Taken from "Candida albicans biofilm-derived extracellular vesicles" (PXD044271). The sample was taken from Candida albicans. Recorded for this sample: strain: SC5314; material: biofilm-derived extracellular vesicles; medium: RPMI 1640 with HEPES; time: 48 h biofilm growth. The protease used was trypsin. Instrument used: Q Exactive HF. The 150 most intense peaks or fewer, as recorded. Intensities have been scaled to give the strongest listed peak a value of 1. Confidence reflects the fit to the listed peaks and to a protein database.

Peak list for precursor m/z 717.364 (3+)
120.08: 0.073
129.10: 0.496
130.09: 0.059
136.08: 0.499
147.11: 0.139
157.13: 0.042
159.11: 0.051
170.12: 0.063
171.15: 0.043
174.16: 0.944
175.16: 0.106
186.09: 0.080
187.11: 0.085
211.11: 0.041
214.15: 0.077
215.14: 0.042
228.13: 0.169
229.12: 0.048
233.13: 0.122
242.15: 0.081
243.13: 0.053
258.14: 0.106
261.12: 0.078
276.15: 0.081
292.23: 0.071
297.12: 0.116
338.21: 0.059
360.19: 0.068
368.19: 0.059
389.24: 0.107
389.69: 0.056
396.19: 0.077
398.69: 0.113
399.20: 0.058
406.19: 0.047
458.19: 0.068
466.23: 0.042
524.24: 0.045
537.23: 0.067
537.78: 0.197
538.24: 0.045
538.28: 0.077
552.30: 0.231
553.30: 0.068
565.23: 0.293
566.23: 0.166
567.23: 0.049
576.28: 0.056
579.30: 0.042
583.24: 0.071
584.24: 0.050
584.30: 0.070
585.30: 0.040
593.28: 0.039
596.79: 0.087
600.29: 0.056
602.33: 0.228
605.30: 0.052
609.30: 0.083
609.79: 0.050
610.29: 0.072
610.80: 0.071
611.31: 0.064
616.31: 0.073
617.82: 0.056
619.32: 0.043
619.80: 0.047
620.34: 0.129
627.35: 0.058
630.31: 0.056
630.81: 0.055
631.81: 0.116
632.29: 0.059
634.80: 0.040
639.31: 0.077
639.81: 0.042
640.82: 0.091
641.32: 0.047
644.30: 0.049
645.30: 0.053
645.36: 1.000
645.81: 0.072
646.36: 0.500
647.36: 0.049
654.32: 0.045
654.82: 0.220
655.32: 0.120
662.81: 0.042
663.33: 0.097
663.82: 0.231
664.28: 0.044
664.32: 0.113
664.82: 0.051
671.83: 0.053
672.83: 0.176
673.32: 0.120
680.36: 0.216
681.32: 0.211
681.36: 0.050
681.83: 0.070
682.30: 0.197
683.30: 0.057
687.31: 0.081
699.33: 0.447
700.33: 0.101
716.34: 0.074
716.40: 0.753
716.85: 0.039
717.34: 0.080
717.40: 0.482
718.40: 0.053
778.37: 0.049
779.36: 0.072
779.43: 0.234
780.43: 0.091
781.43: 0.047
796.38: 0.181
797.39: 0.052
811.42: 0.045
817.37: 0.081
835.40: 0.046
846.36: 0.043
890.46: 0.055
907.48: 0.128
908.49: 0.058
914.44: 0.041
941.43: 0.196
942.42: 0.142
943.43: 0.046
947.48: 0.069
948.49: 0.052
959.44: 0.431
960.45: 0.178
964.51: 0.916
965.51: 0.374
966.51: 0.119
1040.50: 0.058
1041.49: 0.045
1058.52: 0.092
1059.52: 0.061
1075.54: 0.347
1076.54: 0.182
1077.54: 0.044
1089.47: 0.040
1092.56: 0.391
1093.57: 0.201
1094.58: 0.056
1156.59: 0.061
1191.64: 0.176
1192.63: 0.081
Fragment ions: 964.51 y8, 136.08 immonium Y, 129.10 y1-H2O, 699.33 b6, 959.44 b8, 1092.56 y9, 965.51 y8 13C, 1075.54 y9-NH3, 779.43 y6, 552.30 y4, 680.36 y5, 681.32 b6-H2O, 1093.57 y9 13C, 537.78 y9-H2O^2, 682.30 b6-NH3, 941.43 b8-H2O, 1076.54 y9-NH3 13C, 796.38 b7, 960.45 b8 13C, 1191.64 y10, 228.13 int VQ, 942.42 b8-NH3, 147.11 y1, 907.48 y7, 233.13 int PY-CO, 966.51 y8 13C2, 389.24 y3, 258.14 y2-H2O, 700.33 b6 13C, 663.33 y5-NH3, 1058.52 b9, 780.43 y6 13C, 1192.63 y10 13C, 276.15 y2, 242.15 b2, 186.09 int QG, 261.12 int PY, 214.15 a2, 538.28 y9-H2O^2 13C, 779.36 b7-NH3, 584.30 b5, 947.48 y8-NH3, 553.30 y4 13C, 458.19 int LDND, 360.19 int PYV, 1059.52 b9 13C, 130.09 y1-NH3, 338.21 b3-NH3, 908.49 y7 13C, 1040.50 b9-H2O, 683.30 b6-NH3 13C, 1094.58 y9 13C2, 890.46 y7-NH3, 243.13 int LE, 948.49 y8-NH3 13C, 797.39 b7 13C, 681.36 y5 13C, 778.37 b7-H2O, 229.12 int LD, 406.19 int YLE, 781.43 y6 13C2, 943.43 b8-NH3 13C, 1041.49 b9-NH3, 1077.54 y9-NH3 13C2, 215.14 int LE-CO, 585.30 b5 13C
Proposed peptide: QLLDNDPYVQGQVQYLEK
ID confidence: secure
Not ruled out: none close
Precursor neutral mass: 2149.070 Da; Order not fixed by the main ion series: Q1-L2, L3-N5